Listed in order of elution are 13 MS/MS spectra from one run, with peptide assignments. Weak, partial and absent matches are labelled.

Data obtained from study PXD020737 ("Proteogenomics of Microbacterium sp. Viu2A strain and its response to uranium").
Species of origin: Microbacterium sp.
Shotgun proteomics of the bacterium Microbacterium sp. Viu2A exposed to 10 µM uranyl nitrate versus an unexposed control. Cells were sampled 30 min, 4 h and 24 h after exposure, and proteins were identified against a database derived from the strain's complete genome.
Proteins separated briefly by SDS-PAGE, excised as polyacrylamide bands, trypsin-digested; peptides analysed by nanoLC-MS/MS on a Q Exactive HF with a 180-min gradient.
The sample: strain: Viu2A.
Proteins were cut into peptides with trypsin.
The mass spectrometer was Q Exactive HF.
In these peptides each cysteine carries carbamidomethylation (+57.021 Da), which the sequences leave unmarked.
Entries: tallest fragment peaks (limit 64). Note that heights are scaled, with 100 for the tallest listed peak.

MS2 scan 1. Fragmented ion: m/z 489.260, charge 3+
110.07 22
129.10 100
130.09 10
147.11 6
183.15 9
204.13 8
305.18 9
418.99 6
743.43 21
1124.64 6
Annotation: 147.11 (y1+ +K) | 204.13 (y2+ +G) | 305.18 (y3+ +T) | 743.43 (y7+) | 129.10 (y1-H2O+) | 130.09 (y1-NH3+) | 110.07 (imm H)
Sequence: AKEEQHPIEVTGK
Estimated confidence: 90%
Modifications: none | Explained intensity: 90%

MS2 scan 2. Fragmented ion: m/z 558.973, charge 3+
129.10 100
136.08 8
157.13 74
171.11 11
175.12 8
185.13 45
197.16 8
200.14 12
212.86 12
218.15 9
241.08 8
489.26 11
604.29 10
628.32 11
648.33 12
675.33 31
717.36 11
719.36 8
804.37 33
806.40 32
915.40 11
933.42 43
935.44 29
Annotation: 175.12 (y1+ +R) | 648.33 (y6+) | 719.36 (y7+ +A) | 806.40 (y8+ +S) | 935.44 (y9+ +E) | 717.36 (y14++)
Sequence: KIVAEAKESATTEAAR
Estimated confidence: 90%
Modifications: none | Explained intensity: 19%
Probable co-eluting peptide: ALEEADGDVAK, 2+, precursor 559.27. Ions: 185.13 (b2+) | 218.15 (y2+) | 489.26 (y5+) | 604.29 (y6+) | 675.33 (y7+) | 804.37 (y8+) | 933.42 (y9+)

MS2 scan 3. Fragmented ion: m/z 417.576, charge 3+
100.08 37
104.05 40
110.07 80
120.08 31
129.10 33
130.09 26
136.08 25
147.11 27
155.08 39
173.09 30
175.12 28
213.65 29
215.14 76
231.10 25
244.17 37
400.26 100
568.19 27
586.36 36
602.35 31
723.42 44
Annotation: 147.11 (y1+ +K) | 400.26 (y4+ +PGV) | 586.36 (y6+ +SV) | 723.42 (y7+ +H) | 173.09 (b2+ +AT) | 129.10 (y1-H2O+) | 130.09 (y1-NH3+) | 155.08 (b2-H2O+) | 231.10 (internal-TE) | 110.07 (imm H)
Sequence: ATEILHSVPGVK
Estimated confidence: 90%
Modifications: none | Explained intensity: 55%

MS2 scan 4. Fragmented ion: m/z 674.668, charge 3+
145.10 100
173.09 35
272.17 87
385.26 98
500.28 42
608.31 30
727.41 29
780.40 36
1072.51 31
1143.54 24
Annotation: 272.17 (y2+ +PR) | 385.26 (y3+ +L) | 500.28 (y4+ +D) | 727.41 (y6+ +NL) | 1072.51 (y9+ +DDD) | 1143.54 (y10+ +A) | 173.09 (b2+ +TA) | 780.40 (b7+) | 145.10 (a2+) | 608.31 (internal-PRQPE)
Sequence: TAPRQPEVADDDNLDLPR
Estimated confidence: 90%
Modifications: none | Explained intensity: 100%

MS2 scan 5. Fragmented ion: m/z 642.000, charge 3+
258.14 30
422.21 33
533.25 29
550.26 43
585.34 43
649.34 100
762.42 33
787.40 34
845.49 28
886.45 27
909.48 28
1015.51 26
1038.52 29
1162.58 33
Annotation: 422.21 (y3+ +M[+15.9949]QK) | 550.26 (y4+ +Q) | 649.34 (y5+ +V) | 762.42 (y6+ +L) | 909.48 (y7+ +F) | 1038.52 (y8+ +E) | 787.40 (b7+) | 886.45 (b8+ +V) | 1015.51 (b9+ +E) | 1162.58 (b10+ +F) | 258.14 (y2-NH3+) | 533.25 (y4-NH3+) | 585.34 (y5-CH4SO+) | 845.49 (y7-CH4SO+)
Sequence: LKETNSNVEFLVQM[+15.9949]QK
Estimated confidence: 90%
Modifications: oxidation on M14 | Explained intensity: 100%

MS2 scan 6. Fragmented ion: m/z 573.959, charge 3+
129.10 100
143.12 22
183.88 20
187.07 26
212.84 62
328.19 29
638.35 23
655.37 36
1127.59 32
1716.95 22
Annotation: 655.37 (y5+) | 328.19 (y5++) | 1127.59 (y9+) | 187.07 (b2+ +DA) | 638.35 (y5-NH3+)
Sequence: DAMKFPDFIHSQKR
Estimated confidence: 60%

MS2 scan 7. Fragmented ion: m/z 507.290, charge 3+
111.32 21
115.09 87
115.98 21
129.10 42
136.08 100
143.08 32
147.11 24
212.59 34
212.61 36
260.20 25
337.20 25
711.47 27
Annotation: 147.11 (y1+ +K) | 260.20 (y2+ +I) | 711.47 (y7+) | 143.08 (b2+ +AA) | 129.10 (y1-H2O+) | 115.09 (a2+) | 136.08 (imm Y)
Sequence: AAYDM[+15.9949]IKPAVAIIK
Estimated confidence: 90%
Modifications: oxidation on M5 | Explained intensity: 71%

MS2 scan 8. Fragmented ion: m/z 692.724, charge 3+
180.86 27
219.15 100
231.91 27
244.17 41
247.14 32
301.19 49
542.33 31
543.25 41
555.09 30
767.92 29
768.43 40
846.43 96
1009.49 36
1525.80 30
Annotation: 244.17 (y2+ +PK) | 301.19 (y3+ +G) | 542.33 (y5+ +LQ) | 543.25 (b5+) | 767.92 (b15++) | 768.43 (b15++ iso1)
Sequence: RAAEDAGRPVAILVDLQGPK
Estimated confidence: 60%

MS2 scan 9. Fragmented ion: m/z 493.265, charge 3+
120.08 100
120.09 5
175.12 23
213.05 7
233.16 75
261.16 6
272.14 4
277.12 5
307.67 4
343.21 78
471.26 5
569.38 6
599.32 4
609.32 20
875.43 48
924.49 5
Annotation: 175.12 (y1+ +R) | 343.21 (y3+ +PA) | 307.67 (y5++ +RD) | 471.26 (y8++ +LVD) | 609.32 (y10++ +FE) | 261.16 (b2+ +FI) | 924.49 (y8-NH3+) | 233.16 (a2+) | 272.14 (internal-DR) | 277.12 (internal-FE) | 120.08 (imm F)
Sequence: FIFELVDRDPAR
Estimated confidence: 90%
Modifications: none | Explained intensity: 82%

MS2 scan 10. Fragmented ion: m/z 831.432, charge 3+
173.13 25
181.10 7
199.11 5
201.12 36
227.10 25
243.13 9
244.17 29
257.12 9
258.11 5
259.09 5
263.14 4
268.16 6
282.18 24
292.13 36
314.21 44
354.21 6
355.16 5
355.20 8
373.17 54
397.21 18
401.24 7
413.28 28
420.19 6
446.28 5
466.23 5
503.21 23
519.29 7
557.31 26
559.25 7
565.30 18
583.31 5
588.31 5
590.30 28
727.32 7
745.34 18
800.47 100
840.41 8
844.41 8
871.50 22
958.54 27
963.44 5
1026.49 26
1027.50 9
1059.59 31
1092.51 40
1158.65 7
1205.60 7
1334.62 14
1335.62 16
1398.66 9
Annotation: 244.17 (y2+ +PK) | 519.29 (y4+ +FQ) | 800.47 (y7+ +PAL) | 871.50 (y8+ +A) | 958.54 (y9+ +S) | 1059.59 (y10+ +T) | 1158.65 (y11+ +V) | 590.30 (b5+) | 963.44 (b8+ +PFE) | 1092.51 (b9+ +E) | 1205.60 (b10+ +I) | 1334.62 (b11+ +E) | 354.21 (y3-H2O+) | 355.20 (y3-NH3+) | 282.18 (internal-PAL) | 420.19 (internal-YQQ) | 503.21 (internal-PFEE) | 557.31 (internal-PALFQ) | 745.34 (internal-PFEEIE) | 1335.62 (b11+ iso1)
Sequence: AVYQQPFEEIEVTSAPALFQPK
Estimated confidence: 99%
Modifications: none | Explained intensity: 50%
Probable co-eluting peptide: SILVVPLGESVPDEQKEIWPEQ, 3+, precursor 831.44. Ions: 201.12 (b2+) | 314.21 (b3+) | 373.17 (y3+) | 413.28 (b4+) | 559.25 (y4+) | 1398.66 (y11+)

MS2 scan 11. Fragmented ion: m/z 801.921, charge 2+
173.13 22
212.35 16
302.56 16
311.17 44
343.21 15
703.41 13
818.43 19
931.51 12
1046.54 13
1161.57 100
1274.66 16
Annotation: 703.41 (y6+) | 818.43 (y7+ +D) | 931.51 (y8+ +L) | 1046.54 (y9+ +D) | 1161.57 (y10+ +D) | 1274.66 (y11+ +I) | 311.17 (b4-H2O+)
Sequence: AGLSIDDLDSLLNTR
Estimated confidence: 90%
Modifications: none | Explained intensity: 76%

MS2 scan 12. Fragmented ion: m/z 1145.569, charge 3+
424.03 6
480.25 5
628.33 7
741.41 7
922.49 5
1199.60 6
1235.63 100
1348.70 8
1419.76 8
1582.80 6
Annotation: 480.25 (y4+) | 922.49 (y8+) | 1235.63 (y11+ +PDT) | 1348.70 (y12+ +L) | 1419.76 (y13+ +A) | 1582.80 (y14+ +Y) | 628.33 (b6+) | 741.41 (b7+ +I) | 1199.60 (b12+)
Sequence: DTAVQLIDQSGAPVVDDQYALPDTDTLLAAYR
Estimated confidence: 90%
Modifications: none | Explained intensity: 96%

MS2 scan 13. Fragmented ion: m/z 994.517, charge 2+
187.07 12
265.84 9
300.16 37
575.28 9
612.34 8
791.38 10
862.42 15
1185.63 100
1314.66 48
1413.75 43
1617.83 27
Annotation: 791.38 (y7+) | 862.42 (y8+ +A) | 1185.63 (y11+ +PLI) | 1314.66 (y12+ +E) | 1413.75 (y13+ +V) | 1617.83 (y15+ +GF) | 187.07 (b2+ +DA) | 300.16 (b3+ +L) | 575.28 (b6+ +AGF)
Sequence: DALAGFVEPLIAASEEEVK
Estimated confidence: 90%
Modifications: none | Explained intensity: 95%